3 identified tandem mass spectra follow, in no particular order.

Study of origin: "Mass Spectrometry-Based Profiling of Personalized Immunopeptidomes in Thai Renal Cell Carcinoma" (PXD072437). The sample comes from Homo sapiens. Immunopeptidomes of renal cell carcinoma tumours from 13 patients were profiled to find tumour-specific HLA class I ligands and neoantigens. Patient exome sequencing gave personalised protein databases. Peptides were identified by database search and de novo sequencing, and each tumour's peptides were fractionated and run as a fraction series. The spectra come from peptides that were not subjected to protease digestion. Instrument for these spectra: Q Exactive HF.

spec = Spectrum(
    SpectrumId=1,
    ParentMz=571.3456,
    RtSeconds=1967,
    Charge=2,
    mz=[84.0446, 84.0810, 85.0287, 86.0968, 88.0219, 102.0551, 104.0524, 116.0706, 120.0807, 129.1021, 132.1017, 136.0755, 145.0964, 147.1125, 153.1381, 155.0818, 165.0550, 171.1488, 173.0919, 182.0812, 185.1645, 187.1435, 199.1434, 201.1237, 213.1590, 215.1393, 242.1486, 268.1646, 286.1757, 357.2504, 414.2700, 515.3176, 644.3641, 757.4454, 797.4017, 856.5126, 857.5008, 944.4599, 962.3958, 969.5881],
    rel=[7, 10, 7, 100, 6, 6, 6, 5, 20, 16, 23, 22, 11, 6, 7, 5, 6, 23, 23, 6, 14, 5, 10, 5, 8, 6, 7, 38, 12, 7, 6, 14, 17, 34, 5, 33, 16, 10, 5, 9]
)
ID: ATIVIETGPLK, confident
Fragment assignments: immonium L/I (86.0968); b3-H2O (268.1646); y7 (757.4454); y8 (856.5126); b2 (173.0919); y6 (644.3641); y1-H2O (129.1021); int(IV-CO) (185.1645); y5 (515.3176); b3 (286.1757); a2 (145.0964); immonium K-NH3 (84.0810); y9 (969.5881); int(IV) (213.1590); y3 (357.2504); immonium E-H2O (84.0446); y4 (414.2700); y1 (147.1125); int(TI) (215.1393); immonium E (102.0551); int(TI-CO) (187.1435); b2-H2O (155.0818)

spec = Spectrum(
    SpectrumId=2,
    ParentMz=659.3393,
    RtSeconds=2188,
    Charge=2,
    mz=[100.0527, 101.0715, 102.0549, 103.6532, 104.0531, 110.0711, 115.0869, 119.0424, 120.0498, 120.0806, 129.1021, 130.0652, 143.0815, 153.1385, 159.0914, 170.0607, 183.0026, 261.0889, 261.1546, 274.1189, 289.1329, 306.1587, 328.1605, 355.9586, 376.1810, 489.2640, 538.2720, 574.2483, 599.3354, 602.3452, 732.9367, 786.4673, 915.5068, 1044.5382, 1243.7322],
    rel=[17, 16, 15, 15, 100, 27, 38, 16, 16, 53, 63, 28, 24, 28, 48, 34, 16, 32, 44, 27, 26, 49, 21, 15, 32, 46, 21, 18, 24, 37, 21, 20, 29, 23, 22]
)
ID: AAMEEALILDNK, confident
Fragment assignments: immonium M (104.0531); y1-H2O (129.1021); y4 (489.2640); y2 (261.1546); a2 (115.0869); y5 (602.3452); y3 (376.1810); y8 (915.5068); b3 (274.1189); b2 (143.0815); y9 (1044.5382); y7 (786.4673); immonium E (102.0549)

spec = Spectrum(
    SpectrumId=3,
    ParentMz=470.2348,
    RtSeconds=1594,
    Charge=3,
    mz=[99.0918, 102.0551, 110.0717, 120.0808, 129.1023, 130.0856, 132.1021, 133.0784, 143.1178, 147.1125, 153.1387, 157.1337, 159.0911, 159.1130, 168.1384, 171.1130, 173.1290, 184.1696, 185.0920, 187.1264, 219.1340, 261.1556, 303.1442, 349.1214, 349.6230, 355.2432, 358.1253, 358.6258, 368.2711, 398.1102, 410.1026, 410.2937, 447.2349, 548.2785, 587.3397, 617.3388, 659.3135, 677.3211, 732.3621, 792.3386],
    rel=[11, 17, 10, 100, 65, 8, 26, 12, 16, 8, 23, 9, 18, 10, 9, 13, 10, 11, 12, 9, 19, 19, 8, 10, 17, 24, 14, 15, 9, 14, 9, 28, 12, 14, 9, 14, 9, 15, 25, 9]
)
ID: RVVDFDETWNK, confident
Fragment assignments: b2-NH3 2+ (120.0808); y1-H2O (129.1023); b6 (732.3621); b3 (355.2432); y2 (261.1556); immonium W (159.0911); immonium E (102.0551); y5 (677.3211); y4 (548.2785); b5 (617.3388); y3 (447.2349); y5-H2O (659.3135); y6 (792.3386); y1-NH3 (130.0856); y1 (147.1125)